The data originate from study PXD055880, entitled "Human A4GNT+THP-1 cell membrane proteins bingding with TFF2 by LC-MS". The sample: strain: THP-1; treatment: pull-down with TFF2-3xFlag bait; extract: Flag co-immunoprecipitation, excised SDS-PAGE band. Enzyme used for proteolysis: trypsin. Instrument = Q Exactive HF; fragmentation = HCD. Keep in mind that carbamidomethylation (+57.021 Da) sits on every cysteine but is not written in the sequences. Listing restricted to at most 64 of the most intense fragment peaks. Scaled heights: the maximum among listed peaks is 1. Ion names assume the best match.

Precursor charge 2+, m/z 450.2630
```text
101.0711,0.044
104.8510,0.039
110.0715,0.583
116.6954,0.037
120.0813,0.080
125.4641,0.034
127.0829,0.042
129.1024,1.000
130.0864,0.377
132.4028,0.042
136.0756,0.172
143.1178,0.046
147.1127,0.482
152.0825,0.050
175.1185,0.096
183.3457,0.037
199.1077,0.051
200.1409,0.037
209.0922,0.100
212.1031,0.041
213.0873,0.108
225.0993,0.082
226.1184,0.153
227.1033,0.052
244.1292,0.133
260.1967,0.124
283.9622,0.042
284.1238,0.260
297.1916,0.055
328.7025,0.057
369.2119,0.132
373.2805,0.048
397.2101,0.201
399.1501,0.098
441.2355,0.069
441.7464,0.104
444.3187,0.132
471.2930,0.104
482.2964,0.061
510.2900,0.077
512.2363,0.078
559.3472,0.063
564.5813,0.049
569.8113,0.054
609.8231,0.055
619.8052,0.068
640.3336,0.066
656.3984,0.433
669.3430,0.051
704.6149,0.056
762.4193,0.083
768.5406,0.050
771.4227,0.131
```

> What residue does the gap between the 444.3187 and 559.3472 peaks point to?
The match is aspartate (D): gap 115.0285, residue mass 115.0269.

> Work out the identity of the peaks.
147.1127: y1, 260.1967: y2, 373.2805: y3, 444.3187: y4, 559.3472: y5, 656.3984: y6, 328.7025: y6^2+, 771.4227: y7, 244.1292: b2, 640.3336: b6, 129.1024: y1-H2O, 130.0864: y1-NH3, 226.1184: b2-H2O, 227.1033: b2-NH3, 441.7464: parent-NH3^2+, 284.1238: internal-PDA, 397.2101: internal-PDAL, 399.1501: internal-DPDA, 510.2900: internal-PDALL

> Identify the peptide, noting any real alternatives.
KDPDALLK (confident)

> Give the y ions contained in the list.
y1, y2, y3, y4, y5, y6 and y7.

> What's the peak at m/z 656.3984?
The signal at m/z 656.3984 corresponds to y6, namely the last 6 residues (PDALLK), charge 1+.

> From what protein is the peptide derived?
Integrin alpha-L (ITGAL, P20701), residues 215 to 222.